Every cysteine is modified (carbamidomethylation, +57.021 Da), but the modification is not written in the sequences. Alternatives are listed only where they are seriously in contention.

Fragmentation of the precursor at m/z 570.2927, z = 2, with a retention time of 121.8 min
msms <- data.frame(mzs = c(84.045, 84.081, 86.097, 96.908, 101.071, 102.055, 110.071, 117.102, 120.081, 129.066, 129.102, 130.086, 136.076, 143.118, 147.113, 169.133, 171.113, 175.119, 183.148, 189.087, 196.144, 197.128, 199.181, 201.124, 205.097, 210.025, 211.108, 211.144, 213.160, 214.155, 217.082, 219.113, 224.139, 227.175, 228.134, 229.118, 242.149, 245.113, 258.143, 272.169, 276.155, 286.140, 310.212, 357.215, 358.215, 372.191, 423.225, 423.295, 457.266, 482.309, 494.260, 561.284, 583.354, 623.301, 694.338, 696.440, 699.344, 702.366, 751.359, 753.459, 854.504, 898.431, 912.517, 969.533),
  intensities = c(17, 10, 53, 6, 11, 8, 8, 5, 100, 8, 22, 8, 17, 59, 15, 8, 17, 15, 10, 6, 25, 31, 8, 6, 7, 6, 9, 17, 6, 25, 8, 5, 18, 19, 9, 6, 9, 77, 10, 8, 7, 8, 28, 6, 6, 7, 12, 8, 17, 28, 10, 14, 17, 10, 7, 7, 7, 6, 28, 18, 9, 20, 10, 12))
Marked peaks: 120.081 = immonium F, 86.097 = immonium L/I, 751.359 = y7, 214.155 = a2, 129.102 = y1-H2O, 898.431 = y8, 224.139 = b2-H2O, 84.045 = immonium E-H2O, 147.113 = y1, 561.284 = precursor-H2O++, 423.225 = y3, 101.071 = a1, 494.260 = y4, 84.081 = immonium K-NH3, 623.301 = y5, 258.143 = y2-H2O, 242.149 = b2, 130.086 = y1-NH3, 102.055 = immonium E, 694.338 = y6, 276.155 = y2, 699.344 = b7-H2O, 372.191 = b3-NH3
Plausible peptides: {"QLFGAEAFEK": "firm, 99%"}
Error: +4.4 ppm
Cleavages seen: 8 of 9
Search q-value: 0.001
Measured neutral mass: 1138.571 Da
Order taken from the database: Q1-L2

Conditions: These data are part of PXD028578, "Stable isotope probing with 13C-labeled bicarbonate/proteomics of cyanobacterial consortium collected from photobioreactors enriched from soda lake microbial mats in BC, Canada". The sample is from Phormidium sp. OSCR. Conditions of this sample: material: cell pellet; treatment: 13C-bicarbonate (2% 13C); setting: stirred photobioreactor, 16:8 h light:dark. Cleaved with trypsin. Mass spectrometer Q Exactive, fragmentation HCD.